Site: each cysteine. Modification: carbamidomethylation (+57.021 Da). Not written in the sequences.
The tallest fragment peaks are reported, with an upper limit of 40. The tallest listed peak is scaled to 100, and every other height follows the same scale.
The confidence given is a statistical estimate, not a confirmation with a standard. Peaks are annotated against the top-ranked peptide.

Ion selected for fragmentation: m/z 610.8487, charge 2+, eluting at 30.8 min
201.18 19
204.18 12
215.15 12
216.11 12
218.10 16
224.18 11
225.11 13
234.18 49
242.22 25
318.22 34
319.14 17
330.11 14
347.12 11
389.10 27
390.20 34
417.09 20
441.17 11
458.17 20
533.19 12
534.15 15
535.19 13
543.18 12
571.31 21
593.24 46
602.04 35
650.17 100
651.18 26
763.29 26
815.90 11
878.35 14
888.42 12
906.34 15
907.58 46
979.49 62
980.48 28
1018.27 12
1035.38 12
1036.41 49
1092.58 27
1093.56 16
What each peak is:
- 234.18: y2 +SK
- 390.20: y4 +GV
- 650.17: y6 +PY
- 763.29: y7 +I
- 878.35: y8 +D
- 979.49: y9 +T
- 1092.58: y10 +L
- 242.22: b2 +KL
- 458.17: b4 +TD
- 571.31: b5 +I
- 888.42: b8 +PYG
- 216.11: y2-H2O
- 224.18: b2-H2O
- 225.11: b2-NH3
- 441.17: b4-NH3
- 602.04: precursor-H2O 2+
- 651.18: y6 M+1
- 980.48: y9 M+1
- 1093.56: y10 M+1
Peptide candidates: {"KLTDIPYGVSK": "99%"}
Calculated mass: 1219.6812 Da | Precursor error: +1.3 ppm | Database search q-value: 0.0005 | Protein match: Uncharacterized peptidase YuxL (yuxL, P39839) | Location: 103-113 | Species: Bacillus subtilis

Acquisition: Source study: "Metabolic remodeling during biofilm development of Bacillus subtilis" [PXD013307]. Sample origin: Bacillus subtilis subsp. subtilis NCIB 3610 = ATCC 6051 = DSM 10. The sample: strain: NCIB 3610; material: pellicle biofilm cells; time: 32 h. Digestion protease: trypsin. Ion dissociation was performed by HCD. Fragment tolerance: 0.5 m/z.